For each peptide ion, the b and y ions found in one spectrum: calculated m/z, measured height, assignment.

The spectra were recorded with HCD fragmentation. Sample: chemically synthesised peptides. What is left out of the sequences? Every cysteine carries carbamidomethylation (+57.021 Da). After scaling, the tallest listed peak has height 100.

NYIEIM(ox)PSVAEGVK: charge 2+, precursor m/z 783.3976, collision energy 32
147.113 5 y(1)
246.181 1 y(2)
278.114 63 b(2)
303.203 10 y(3)
345.195 1 y(7)++
391.198 53 b(3)
393.721 1 y(8)++
432.245 10 y(4)
467.239 4 y(9)++
503.282 18 y(5)
520.240 22 b(4)
523.781 2 y(10)++
588.302 1 y(11)++
602.351 6 y(6)
633.324 4 b(5)
644.844 1 y(12)++
689.383 5 y(7)
780.360 2 b(6)
786.436 100 y(8)
933.471 33 y(9)
1046.555 21 y(10)
1175.598 30 y(11)
1288.682 14 y(12)

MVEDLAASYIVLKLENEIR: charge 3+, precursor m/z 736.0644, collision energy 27
175.119 4 y(1)
231.116 30 b(2)
288.203 4 y(2)
360.159 6 b(3)
475.186 6 b(4)
531.289 4 y(4)
659.307 4 b(6)
660.331 4 y(5)
695.409 3 y(11)++
738.925 15 y(12)++
773.415 5 y(6)
774.443 32 y(13)++
809.962 44 y(14)++
866.504 18 y(15)++
901.510 8 y(7)
924.017 28 y(16)++
988.539 100 y(17)++
1014.594 8 y(8)
1038.073 13 y(18)++
1113.663 9 y(9)
1226.747 5 y(10)

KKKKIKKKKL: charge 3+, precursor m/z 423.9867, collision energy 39
129.102 100 b(2)++
132.102 6 y(1)
257.197 38 b(2)
260.197 14 y(2)
385.292 17 b(3)
388.292 8 y(3)
441.834 10 b(7)++
505.882 6 b(8)++
571.429 7 y(9)++
626.471 18 b(5)
644.482 7 y(5)
754.566 11 b(6)

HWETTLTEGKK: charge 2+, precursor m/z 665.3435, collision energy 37
147.113 57 y(1)
275.208 11 y(2)
324.146 100 b(2)
332.229 34 y(3)
453.188 14 b(3)
461.272 21 y(4)
562.320 31 y(5)
592.291 16 b(10)++
655.283 8 b(5)
675.404 17 y(6)
877.499 39 y(8)
1006.542 45 y(9)
1055.479 9 b(9)
1192.621 26 y(10)

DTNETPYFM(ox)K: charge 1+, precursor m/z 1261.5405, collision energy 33
147.113 3 y(1)
217.082 3 b(2)
294.148 21 y(2)
331.125 5 b(3)
441.217 32 y(3)
460.167 18 b(4)
561.215 27 b(5)
604.280 5 y(4)
658.268 4 b(6)
701.333 100 y(5)
802.380 13 y(6)
821.331 8 b(7)
931.423 2 y(7)
968.400 10 b(8)
1045.466 3 y(8)
1146.514 3 y(9)

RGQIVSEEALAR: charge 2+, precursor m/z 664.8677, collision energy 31
175.119 100 y(1)
246.156 10 y(2)
430.277 68 y(4)
450.233 20 b(8)++
485.751 19 b(9)++
542.293 16 b(10)++
554.341 20 b(5)
559.320 40 y(5)
770.416 36 b(7)
775.394 19 y(7)
874.463 16 y(8)
899.458 70 b(8)
970.495 62 b(9)
987.547 11 y(9)
1083.579 26 b(10)
1154.616 53 b(11)
1172.627 51 y(11)

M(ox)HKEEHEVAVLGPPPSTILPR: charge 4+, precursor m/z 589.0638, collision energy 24
175.119 1 y(1)
249.674 1 y(4)++
272.172 1 y(2)
285.102 1 b(2)
300.197 1 y(5)++
385.256 3 y(3)
392.240 1 y(7)++
404.674 1 b(6)++
440.552 1 b(11)+++
440.766 10 y(8)++
459.559 6 b(12)+++
469.195 1 b(7)++
489.293 10 y(9)++
491.910 3 b(13)+++
498.340 3 y(4)
517.803 1 y(10)++
518.729 3 b(8)++
524.261 1 b(14)+++
554.248 11 b(9)++
556.612 1 b(15)+++
574.345 1 y(11)++
585.623 1 b(16)+++
599.388 3 y(5)
603.782 16 b(10)++
660.324 6 b(11)++
686.420 6 y(6)
688.835 100 b(12)++
737.361 4 b(13)++
783.472 24 y(7)
785.888 1 b(14)++
834.414 1 b(15)++
877.930 1 b(16)++
880.525 14 y(8)
928.454 1 b(17)++
977.578 1 y(9)
984.996 1 b(18)++
1034.599 1 y(10)
1107.489 1 b(9)
1206.557 1 b(10)

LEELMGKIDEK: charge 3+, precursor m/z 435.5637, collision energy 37
147.113 68 y(1)
243.134 80 b(2)
276.155 80 y(2)
316.684 2 y(5)++
345.195 4 y(6)++
372.177 33 b(3)
391.182 69 y(3)
410.715 11 y(7)++
504.266 50 y(4)
515.268 4 b(9)++
531.779 2 y(9)++
632.361 13 y(5)
689.383 100 y(6)
820.423 58 y(7)
933.507 13 y(8)

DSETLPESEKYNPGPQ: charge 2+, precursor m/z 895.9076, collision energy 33
147.076 9 y(1)
203.066 20 b(2)
244.129 81 y(2)
301.151 20 y(3)
332.109 19 b(3)
398.203 100 y(4)
433.157 44 b(4)
512.246 16 y(5)
546.241 7 b(5)
623.291 18 y(11)++
643.293 1 b(6)
675.310 2 y(6)
679.833 2 y(12)++
772.336 1 b(7)
803.405 8 y(7)
859.368 1 b(8)
932.447 3 y(8)
1019.479 10 y(9)
1148.522 3 y(10)
1245.575 45 y(11)
1279.569 2 b(11)
1358.659 1 y(12)
1393.612 3 b(12)

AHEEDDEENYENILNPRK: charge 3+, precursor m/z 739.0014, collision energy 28
147.113 6 y(1)
209.103 93 b(2)
314.200 2 y(5)++
338.146 28 b(3)
370.742 2 y(6)++
400.267 48 y(3)
413.646 2 b(7)++
427.764 14 y(7)++
467.188 7 b(4)
478.167 3 b(8)++
492.285 8 y(8)++
514.310 48 y(4)
535.189 9 b(9)++
573.817 8 y(9)++
582.215 9 b(5)
616.721 11 b(10)++
627.394 81 y(5)
630.838 12 y(10)++
681.242 11 b(11)++
695.360 8 y(11)++
697.242 16 b(6)
740.478 22 y(6)
759.881 8 y(12)++
794.805 18 b(13)++
817.394 9 y(13)++
826.285 28 b(7)
854.521 55 y(7)
874.908 10 y(14)++
939.429 28 y(15)++
955.328 31 b(8)
983.563 39 y(8)
1003.951 100 y(16)++
1034.946 2 b(17)++
1069.370 47 b(9)
1146.627 12 y(9)
1232.434 14 b(10)
1260.670 2 y(10)
1361.476 8 b(11)
1389.712 2 y(11)
1475.519 12 b(12)

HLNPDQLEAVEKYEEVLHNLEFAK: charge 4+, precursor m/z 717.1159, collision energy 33
147.113 81 y(1)
183.113 14 y(3)++
218.150 21 y(2)
251.150 100 b(2)
353.169 36 b(6)++
365.193 40 b(3)
365.218 20 y(3)
409.711 26 b(7)++
429.727 36 y(7)++
474.233 28 b(8)++
486.269 21 y(8)++
494.261 15 y(4)
509.751 12 b(9)++
577.273 49 b(5)
616.656 18 y(15)+++
640.335 15 y(16)+++
705.331 89 b(6)
721.388 53 y(6)
746.378 32 y(12)++
753.706 33 b(19)+++
791.401 19 b(20)+++
810.425 46 y(13)++
818.416 41 b(7)
834.415 75 b(21)+++
834.423 75 y(21)+++
858.447 76 y(7)
872.438 27 y(22)+++
874.946 38 y(14)++
924.481 42 y(15)++
947.458 19 b(8)
959.999 31 y(16)++
971.531 23 y(8)
1018.495 42 b(9)
1024.520 36 y(17)++
1070.599 19 y(9)

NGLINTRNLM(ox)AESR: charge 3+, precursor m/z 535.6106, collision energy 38
172.072 53 b(2)
175.119 100 y(1)
262.151 60 y(2)
285.156 39 b(3)
391.194 4 y(3)
462.231 24 y(4)
547.275 17 y(9)++
572.301 97 b(10)++
604.296 44 y(10)++
609.266 6 y(5)
660.838 40 y(11)++
717.380 8 y(12)++
722.350 5 y(6)
745.891 11 y(13)++
883.474 5 b(8)